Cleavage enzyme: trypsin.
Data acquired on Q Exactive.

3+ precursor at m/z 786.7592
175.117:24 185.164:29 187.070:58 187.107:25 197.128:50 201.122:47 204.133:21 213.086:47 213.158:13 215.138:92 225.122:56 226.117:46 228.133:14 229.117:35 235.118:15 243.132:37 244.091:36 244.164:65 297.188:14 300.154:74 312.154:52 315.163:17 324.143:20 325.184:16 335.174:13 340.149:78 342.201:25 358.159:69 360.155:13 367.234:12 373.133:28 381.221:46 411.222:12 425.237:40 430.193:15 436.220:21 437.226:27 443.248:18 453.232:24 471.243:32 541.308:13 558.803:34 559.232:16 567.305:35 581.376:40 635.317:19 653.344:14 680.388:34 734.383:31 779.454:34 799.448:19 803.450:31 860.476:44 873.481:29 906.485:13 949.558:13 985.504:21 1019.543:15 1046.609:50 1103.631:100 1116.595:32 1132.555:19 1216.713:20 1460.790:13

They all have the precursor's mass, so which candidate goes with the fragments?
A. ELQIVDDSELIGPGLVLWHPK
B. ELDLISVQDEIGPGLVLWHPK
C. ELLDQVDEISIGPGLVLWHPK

Option B, ELDLISVQDEIGPGLVLWHPK. Matched b and y ions per candidate: 10 for A, 13 for B and 11 for C.

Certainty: 99%
Peak labels:
* 215.138 = a2
* 225.122 = b2-18
* 243.132 = b2
* 244.164 = y2
* 300.154 = internal-EIG
* 315.163 = internal-SVQ
* 325.184 = internal-IGPG
* 340.149 = b3-18
* 342.201 = internal-LDL
* 358.159 = b3
* 367.234 = internal-PGLV
* 373.133 = internal-QDE
* 381.221 = y3
* 430.193 = internal-SVQD
* 437.226 = internal-LWH
* 443.248 = a4
* 453.232 = b4-18
* 471.243 = b4
* 567.305 = y4
* 653.344 = b6-18
* 680.388 = y5
* 779.454 = y6
* 949.558 = y8
* 1046.609 = y9
* 1103.631 = y10
* 1216.713 = y11
* 1460.790 = y13